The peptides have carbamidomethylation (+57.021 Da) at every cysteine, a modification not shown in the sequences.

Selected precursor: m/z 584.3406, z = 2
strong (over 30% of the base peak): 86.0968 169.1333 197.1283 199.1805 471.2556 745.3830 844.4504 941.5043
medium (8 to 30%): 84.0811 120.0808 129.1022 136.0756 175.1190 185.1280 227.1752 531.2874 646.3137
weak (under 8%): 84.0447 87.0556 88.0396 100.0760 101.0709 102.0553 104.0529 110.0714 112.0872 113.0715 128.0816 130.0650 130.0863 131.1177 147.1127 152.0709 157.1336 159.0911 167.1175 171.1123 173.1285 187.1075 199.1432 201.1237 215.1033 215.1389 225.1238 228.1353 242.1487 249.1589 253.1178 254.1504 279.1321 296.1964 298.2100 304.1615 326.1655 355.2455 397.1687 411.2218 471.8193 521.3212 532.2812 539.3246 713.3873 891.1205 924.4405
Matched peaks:
m/z 175.12: y1+ +R
m/z 304.16: y2+ +E
m/z 531.29: y4+ +NL
m/z 646.31: y5+ +D
m/z 745.38: y6+ +V
m/z 844.45: y7+ +V
m/z 941.50: y8+ +P
m/z 471.26: y8++
m/z 227.18: b2+ +LL
m/z 199.18: a2+
m/z 169.13: int(PV-CO)
m/z 187.11: int(VD-CO)
m/z 197.13: int(PV)
m/z 199.14: int(VV)
m/z 215.10: int(VD)
m/z 228.14: int(NL)
m/z 296.20: int(PVV)
m/z 411.22: int(PVVD)
m/z 84.04: E-H2O immonium
m/z 86.10: L/I immonium
m/z 87.06: N immonium
m/z 88.04: D immonium
m/z 102.06: E immonium
m/z 112.09: R-NH3 immonium
Proposed peptide: LLPVVDNLER
Match confidence: near certain
Competing matches: n/a
Modified residues: none; Formula: C52H90N14O16; Intensity explained: 80%; Bonds covered: 7 of 9; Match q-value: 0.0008; From protein: Protein GrpE (grpE, E6MK01); Location: 88-97; Species: Pseudoramibacter alactolyticus; Order not fixed by the main ion series: N7-L8

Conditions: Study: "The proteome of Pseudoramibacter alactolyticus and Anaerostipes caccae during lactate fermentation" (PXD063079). Organisms in this study: Anaerostipes caccae and Pseudoramibacter alactolyticus. Proteolysis: trypsin. For these measurements the instrument was Q Exactive and fragmentation was done by HCD.